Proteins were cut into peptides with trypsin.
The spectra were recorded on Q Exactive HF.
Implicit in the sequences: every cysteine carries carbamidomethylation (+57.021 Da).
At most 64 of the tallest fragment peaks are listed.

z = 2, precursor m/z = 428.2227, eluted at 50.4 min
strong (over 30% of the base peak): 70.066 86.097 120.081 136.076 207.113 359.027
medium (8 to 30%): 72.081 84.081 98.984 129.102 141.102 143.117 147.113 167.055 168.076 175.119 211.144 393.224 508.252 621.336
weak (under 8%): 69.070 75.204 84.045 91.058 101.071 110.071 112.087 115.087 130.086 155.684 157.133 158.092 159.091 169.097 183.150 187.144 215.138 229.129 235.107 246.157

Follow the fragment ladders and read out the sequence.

The uncharged mass of the precursor at m/z 428.2227 (2+) is 854.431 Da.

y ions read from the C-terminal end; the starting point is water plus a proton (19.018):
y1 175.119: +156.101 = R
y2 246.157: +71.038 = A
y3 393.224: +147.067 = F
y4 508.252: +115.028 = D
y5 621.336: +113.084 = L/I
MH+ minus the last y ion: 234.10 = a gap that may be A + Y, or F + S, or H + P (this step gives no order)

Partial sequence: {234.10}LDFAR. L = Leu or Ile.

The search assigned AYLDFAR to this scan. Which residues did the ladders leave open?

AY accounts for the 234.10 gap (calc. 234.100).
Its calculated mass is 854.429 Da, and the precursor gives 854.431.

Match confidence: 99%
Fragment assignments:
86.10 imm(L/I)
112.09 imm(R-NH3)
120.08 imm(F)
136.08 imm(Y)
158.09 y1-NH3
175.12 y1
207.11 a2
229.13 y2-NH3
235.11 b2
246.16 y2
393.22 y3
508.25 y4
621.34 y5